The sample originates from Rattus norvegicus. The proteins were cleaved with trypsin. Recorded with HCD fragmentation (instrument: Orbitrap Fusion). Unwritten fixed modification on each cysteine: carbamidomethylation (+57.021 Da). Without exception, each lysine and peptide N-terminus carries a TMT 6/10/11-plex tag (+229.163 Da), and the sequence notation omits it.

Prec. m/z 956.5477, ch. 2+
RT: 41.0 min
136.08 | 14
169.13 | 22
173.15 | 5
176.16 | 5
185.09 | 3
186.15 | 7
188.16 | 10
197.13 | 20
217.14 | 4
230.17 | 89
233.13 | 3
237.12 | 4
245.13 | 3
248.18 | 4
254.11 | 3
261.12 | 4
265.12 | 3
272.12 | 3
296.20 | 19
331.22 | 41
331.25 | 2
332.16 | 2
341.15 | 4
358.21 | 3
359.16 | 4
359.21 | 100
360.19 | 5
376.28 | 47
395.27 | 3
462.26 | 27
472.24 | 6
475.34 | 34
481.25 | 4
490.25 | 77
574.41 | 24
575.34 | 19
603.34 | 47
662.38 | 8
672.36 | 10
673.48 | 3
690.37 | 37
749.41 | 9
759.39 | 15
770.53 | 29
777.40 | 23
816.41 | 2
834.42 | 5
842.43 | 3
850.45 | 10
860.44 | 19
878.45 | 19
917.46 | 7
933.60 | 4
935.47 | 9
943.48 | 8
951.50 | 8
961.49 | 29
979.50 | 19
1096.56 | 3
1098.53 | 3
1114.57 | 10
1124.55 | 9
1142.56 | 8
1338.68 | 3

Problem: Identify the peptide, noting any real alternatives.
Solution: EMLSSTTYPVVVK - 99%

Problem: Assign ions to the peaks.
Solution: 136.08: Y immonium, 169.13: int(PV-CO), 197.13: int(PV), 217.14: int(ML-CO), 230.17: intact tag, 233.13: int(YP-CO), 237.12: int(TY-CO), 245.13: int(ML), 261.12: int(YP), 265.12: int(TY), 296.20: int(PVV), 331.22: a1, 332.16: int(MLS), 359.21: b1, 360.19: int(YPV), 376.28: y1, 395.27: int(PVVV), 462.26: a2, 472.24: b2-H2O, 475.34: y2, 490.25: b2, 574.41: y3, 575.34: a3, 603.34: b3, 662.38: a4, 672.36: b4-H2O, 673.48: y4, 690.37: b4, 749.41: a5, 759.39: b5-H2O, 770.53: y5, 777.40: b5, 850.45: a6, 860.44: b6-H2O, 878.45: b6, 933.60: y6, 951.50: a7, 961.49: b7-H2O, 979.50: b7, 1114.57: a8, 1124.55: b8-H2O, 1142.56: b8, 1338.68: b10

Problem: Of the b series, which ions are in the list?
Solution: b1, b2, b3, b4, b5, b6, b7, b8 and b10.

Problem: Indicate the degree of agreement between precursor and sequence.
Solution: Theoretical m/z 956.5469; mass error +0.8 ppm.

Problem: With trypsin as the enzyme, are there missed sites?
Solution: There are none.

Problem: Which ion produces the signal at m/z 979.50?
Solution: The peak at m/z 979.50 is the ion b7, which here means the first 7 residues (EMLSSTT), charge 1+.